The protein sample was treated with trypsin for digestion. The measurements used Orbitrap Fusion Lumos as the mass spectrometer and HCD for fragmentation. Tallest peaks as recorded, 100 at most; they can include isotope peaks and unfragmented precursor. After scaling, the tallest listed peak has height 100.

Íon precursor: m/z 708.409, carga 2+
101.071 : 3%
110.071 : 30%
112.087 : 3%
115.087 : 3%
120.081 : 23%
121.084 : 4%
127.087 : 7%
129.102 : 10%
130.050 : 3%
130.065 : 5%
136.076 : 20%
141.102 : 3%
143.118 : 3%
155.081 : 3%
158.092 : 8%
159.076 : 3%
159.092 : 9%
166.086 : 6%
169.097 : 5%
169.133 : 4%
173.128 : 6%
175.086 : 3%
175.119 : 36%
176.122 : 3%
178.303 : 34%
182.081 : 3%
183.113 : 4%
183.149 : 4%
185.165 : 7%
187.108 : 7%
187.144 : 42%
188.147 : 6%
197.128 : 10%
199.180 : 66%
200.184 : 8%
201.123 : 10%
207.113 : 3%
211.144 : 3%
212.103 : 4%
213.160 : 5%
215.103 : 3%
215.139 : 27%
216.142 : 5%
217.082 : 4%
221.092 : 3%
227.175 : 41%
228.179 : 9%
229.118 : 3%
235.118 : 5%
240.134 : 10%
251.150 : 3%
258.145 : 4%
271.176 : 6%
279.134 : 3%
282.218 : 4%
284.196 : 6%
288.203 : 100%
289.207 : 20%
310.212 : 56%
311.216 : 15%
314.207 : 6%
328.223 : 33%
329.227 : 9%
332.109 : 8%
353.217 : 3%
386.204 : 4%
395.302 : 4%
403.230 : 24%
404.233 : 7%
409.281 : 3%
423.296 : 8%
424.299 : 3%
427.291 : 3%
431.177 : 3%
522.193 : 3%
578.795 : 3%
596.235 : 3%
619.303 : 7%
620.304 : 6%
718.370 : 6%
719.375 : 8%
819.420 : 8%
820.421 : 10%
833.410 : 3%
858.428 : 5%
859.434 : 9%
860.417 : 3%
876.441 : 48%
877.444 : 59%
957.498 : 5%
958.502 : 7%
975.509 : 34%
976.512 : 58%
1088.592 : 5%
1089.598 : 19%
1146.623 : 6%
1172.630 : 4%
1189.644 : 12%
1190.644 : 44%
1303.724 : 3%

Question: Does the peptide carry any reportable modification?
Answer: No, nothing to report.

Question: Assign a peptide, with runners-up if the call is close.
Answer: IITIVGTVTDDLR
Certainty: 99%

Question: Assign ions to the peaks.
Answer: 112.087 is R-NH3 immonium | 158.092 is y1-NH3 | 159.076 is int(GT) | 173.128 is int(TV-CO) | 175.119 is y1 | 176.122 is y1 iso1 | 183.113 is int(TV-H2O) | 185.165 is int(IV-CO) | 187.144 is int(IT-CO) | 188.147 is int(IT-CO) iso1 | 197.128 is int(IT-H2O) | 199.180 is a2 | 200.184 is a2 iso1 | 201.123 is int(TV) | 213.160 is int(IV) | 215.139 is int(IT) | 216.142 is int(IT) iso1 | 217.082 is int(TD) | 227.175 is b2 | 228.179 is b2 iso1 | 229.118 is int(DL) | 240.134 is int(VGT-H2O) | 258.145 is int(VGT) | 271.176 is y2-NH3 | 288.203 is y2 | 289.207 is y2 iso1 | 310.212 is b3-H2O | 311.216 is b3-H2O iso1 | 314.207 is int(TIV) | 328.223 is b3 | 329.227 is b3 iso1 | 332.109 is int(TDD) | 386.204 is y3-NH3 | 403.230 is y3 | 404.233 is y3 iso1 | 423.296 is b4-H2O | 424.299 is b4-H2O iso1 | 427.291 is int(ITIV) | 431.177 is int(VTDD) | 619.303 is y5 | 620.304 is y5 iso1 | 718.370 is y6 | 819.420 is y7 | 858.428 is y8-H2O | 876.441 is y8 | 957.498 is y9-H2O | 975.509 is y9 | 1088.592 is y10 | 1189.644 is y11

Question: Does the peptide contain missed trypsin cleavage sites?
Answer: No.

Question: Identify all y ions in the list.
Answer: y1, y2, y3, y5, y6, y7, y8, y9, y10 and y11.

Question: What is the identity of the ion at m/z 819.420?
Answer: The peak at m/z 819.420 is assigned to y7, which represents the last 7 residues (TVTDDLR), charge 1+.

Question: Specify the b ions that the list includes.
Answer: b2 and b3.